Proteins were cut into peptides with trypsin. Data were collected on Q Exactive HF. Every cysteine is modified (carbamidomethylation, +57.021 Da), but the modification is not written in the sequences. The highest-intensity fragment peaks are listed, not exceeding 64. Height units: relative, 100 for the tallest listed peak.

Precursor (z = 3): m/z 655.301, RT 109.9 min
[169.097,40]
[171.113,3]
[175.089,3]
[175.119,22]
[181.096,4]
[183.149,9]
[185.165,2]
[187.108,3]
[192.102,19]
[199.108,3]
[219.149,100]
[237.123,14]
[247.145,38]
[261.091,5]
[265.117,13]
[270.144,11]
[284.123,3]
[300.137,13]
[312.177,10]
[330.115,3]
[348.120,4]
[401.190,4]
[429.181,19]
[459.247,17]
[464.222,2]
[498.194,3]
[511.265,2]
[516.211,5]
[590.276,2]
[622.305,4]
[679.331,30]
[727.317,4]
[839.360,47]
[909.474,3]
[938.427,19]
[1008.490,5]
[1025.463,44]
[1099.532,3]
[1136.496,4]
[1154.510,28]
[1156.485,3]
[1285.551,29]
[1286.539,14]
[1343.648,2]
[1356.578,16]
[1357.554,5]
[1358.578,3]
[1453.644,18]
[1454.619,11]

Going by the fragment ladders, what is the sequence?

Charge 3+ and m/z 655.301 put the neutral mass of the precursor at 1962.881 Da.

y series, read from the C-terminus, starting from water plus a proton (19.018):
y1 175.119: +156.101 = R
y2 312.177: +137.058 = H
y3 459.247: +147.070 = F
y4 622.305: +163.058 = Y
y5 679.331: +57.026 = G
y6 839.360: +160.029 = C(+57.02)
y7 938.427: +99.067 = V
y8 1025.463: +87.036 = S
y9 1154.510: +129.047 = E
y11 1356.578: +202.068 = perhaps A + M, or D + S (order unknown)
y12 1453.644: +97.066 = P
The gap from the last y ion to the whole peptide (MH+) is 510.24, which corresponds to a gap that this step does not resolve

Take a proton (1.007) as the start and read the b series from the N-terminus:
b2 247.145: +246.138 = perhaps F + V (order unknown)
b4 511.265: +264.120 = perhaps T + Y (order unknown)
b(n) 1285.551: +774.286 = a gap that this step does not resolve

Partial sequence: <246.138><264.120>P<202.068>ESVCGYFHR.

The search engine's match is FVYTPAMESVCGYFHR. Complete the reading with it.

246.138: FV, 246.137 by calculation
264.120: YT, 264.111 by calculation
202.068: AM, 202.078 by calculation
Its calculated mass is 1962.876 Da, and the precursor gives 1962.881.

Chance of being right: 0.99
Peak assignments:
int(PA) 169.10
int(TP-28) 171.11
y1 175.12
int(TP-18) 181.10
int(SV) 187.11
int(TP) 199.11
a2 219.15
int(YT-28) 237.12
b2 247.15
int(ME) 261.09
int(YT) 265.12
int(TPA) 270.14
int(PAM) 300.14
y2 312.18
int(MES) 348.12
int(PAME) 429.18
y3 459.25
b4 511.27
int(PAMES) 516.21
y4 622.31
y5 679.33
y12^2+ 727.32
y6 839.36
y7 938.43
y8 1025.46
y9-18 1136.50
y9 1154.51
b11 1285.55
y11 1356.58
y12 1453.64